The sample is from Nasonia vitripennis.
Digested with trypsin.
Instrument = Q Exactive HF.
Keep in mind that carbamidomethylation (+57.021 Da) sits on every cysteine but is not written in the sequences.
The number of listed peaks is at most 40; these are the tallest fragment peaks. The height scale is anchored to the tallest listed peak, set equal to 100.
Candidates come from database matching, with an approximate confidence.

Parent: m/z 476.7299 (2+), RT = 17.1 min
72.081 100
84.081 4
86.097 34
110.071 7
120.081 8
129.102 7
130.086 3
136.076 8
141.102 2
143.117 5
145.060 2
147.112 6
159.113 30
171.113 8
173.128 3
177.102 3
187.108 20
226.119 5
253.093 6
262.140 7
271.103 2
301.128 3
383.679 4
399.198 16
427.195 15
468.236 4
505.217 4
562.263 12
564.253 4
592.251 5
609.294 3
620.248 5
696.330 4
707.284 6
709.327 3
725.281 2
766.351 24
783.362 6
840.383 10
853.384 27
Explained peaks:
72.081: imm V
159.113: a2
853.384: y7
766.351: y6
187.108: b2
399.198: y3
427.195: y7++
562.263: y4
120.081: imm F
136.076: imm Y
129.102: y1-H2O
262.140: y2
110.071: imm H
147.112: y1
253.093: HD internal
226.119: b3-H2O
383.679: y6++
84.081: imm K-NH3
505.217: GFYH internal
130.086: y1-NH3
301.128: YH internal
709.327: y5
145.060: SG internal
Likeliest peptide: VSGFYHDK (confidence 0.99)
Modified residues: none
Mass error: +0.2 ppm
Intensity explained: 75%
Cleavages seen: 7 of 7
Protein match: Apolipophorins (100120378, A0A7M7G5E8)
Residues: 2928-2935
Species: Nasonia vitripennis
Precursor neutral mass: 951.445 Da
Order not fixed by the main ion series: none
Probable co-eluting peptide: LGSSNSNFK/2 at m/z 477.24, with b2 171.113, y5 609.294, y6 696.330, y7 783.362, y8 840.383